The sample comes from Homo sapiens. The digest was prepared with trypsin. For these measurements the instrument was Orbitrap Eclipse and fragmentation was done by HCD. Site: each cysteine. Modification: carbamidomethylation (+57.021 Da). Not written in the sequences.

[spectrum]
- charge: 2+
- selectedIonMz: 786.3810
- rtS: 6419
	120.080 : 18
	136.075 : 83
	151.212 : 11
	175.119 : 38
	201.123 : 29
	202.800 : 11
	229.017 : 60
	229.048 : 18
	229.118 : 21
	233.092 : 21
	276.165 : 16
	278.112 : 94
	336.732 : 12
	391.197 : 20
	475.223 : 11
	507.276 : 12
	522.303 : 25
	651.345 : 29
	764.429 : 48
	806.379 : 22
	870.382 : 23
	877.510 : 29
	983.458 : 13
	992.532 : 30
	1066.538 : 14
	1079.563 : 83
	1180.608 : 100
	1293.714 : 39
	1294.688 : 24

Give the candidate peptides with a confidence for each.
DLVNFINM(ox)FADTR
Est. probability: 99%

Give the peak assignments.
175.119 is y1, 201.123 is a2, 870.382 is y7, 806.379 is y7-CH4SO, 229.118 is b2, 391.197 is y3, 120.080 is F immonium, 276.165 is y2, 1066.538 is y9-CH4SO, 983.458 is y8

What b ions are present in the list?
b2.